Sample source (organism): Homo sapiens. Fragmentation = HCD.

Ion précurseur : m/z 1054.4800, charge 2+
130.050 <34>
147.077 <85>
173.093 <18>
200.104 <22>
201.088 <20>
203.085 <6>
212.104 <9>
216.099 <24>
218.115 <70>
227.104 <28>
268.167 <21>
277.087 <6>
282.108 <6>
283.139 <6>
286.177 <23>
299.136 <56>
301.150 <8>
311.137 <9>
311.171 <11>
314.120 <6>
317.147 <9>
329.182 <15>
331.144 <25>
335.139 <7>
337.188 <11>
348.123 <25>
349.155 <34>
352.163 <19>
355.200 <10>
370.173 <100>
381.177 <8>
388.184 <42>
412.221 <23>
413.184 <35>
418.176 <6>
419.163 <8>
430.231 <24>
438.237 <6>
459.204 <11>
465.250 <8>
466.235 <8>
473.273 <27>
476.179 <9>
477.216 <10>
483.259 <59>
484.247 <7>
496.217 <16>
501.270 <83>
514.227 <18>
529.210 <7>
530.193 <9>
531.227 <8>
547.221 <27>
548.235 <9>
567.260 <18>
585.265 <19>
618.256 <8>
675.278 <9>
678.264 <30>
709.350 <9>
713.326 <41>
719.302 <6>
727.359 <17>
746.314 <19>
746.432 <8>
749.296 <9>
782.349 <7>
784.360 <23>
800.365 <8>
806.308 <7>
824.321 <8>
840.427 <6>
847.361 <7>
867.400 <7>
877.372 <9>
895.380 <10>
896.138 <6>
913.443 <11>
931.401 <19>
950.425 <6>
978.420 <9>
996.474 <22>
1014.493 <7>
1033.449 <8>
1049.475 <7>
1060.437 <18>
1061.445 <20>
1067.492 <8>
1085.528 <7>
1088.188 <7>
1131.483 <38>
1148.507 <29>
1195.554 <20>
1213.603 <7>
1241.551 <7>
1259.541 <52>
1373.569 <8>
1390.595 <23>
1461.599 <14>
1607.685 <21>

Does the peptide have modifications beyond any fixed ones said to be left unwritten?
Yes, specifically oxidation on M13.

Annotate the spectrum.
y1 +Q 147.077
y2 +A 218.115
y3 +M 349.155
y4 +Q 477.216
y7 +M(+15.99)EA 824.321
y14 1607.685
b3 +ISQ 329.182
b4 +T 430.231
b5 +A 501.270
b7 +PE 727.359
b8 +W 913.443
b9 +T 1014.493
b10 +A 1085.528
y1-NH3 130.050
y2-H2O 200.104
y2-NH3 201.088
y3-H2O 331.144
y4-H2O 459.204
y5-NH3 531.227
b3-H2O 311.171
b4-H2O 412.221
b5-H2O 483.259
b5-NH3 484.247
b7-H2O 709.350
b9-H2O 996.474
a5 473.273
int(QTA-H2O) 283.139
int(SQT-H2O) 299.136
int(QTA) 301.150
int(SQT) 317.147
int(AM(+15.99)E) 348.123
int(SQTA) 388.184
int(PEW) 413.184
int(AQAM(+15.99)) 418.176
int(AM(+15.99)EA) 419.163
int(QAM(+15.99)E) 476.179
int(PEWT) 514.227
int(PEWTA) 585.265
int(PEWTAQ) 713.326

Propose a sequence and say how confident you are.
- ISQTAPEWTAQAM(+15.99)EAQMAQ (very strong)

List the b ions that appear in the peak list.
b3, b4, b5, b7, b8, b9 and b10.

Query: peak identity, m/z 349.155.
What appears at m/z 349.155 is y3, namely the last 3 residues (MAQ), charge 1+.